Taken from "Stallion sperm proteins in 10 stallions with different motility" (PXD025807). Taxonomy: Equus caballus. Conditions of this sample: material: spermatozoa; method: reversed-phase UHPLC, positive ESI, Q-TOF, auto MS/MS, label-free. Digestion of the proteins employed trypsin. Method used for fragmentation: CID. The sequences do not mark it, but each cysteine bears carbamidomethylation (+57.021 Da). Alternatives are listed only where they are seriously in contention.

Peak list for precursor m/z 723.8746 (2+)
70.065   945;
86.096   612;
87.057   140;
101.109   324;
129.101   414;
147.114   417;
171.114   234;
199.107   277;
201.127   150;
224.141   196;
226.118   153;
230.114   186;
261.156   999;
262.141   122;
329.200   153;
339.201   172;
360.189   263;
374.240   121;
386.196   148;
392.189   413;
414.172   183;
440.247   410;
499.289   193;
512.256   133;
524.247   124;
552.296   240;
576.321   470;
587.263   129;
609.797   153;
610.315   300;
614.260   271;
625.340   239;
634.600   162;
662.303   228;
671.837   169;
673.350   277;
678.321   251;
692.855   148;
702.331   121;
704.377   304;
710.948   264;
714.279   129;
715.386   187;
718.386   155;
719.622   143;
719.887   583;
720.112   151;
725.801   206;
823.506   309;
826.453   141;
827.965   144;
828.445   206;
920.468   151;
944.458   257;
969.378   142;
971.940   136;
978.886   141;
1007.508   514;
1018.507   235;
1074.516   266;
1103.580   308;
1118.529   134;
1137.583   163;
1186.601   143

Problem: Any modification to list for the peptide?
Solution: Nope.

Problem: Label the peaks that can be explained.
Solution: y1 +K (147.11); y2 +N (261.16); y3 +I (374.24); y5 +AM (576.32); y8 +CLA (920.47); y9 +S (1007.51); y12(2+) +PLQ (673.35); b2 +TP (199.11); b4 +LQ (440.25); b11 (1186.60); y1-18 (129.10); y10-17 (1118.53); a2 (171.11); PLQ internal (339.20); Imm-P (70.07); Imm-L/I (86.10); Imm-K (101.11)

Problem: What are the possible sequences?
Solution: TPLQSCLAAMINK
Confidence: 99%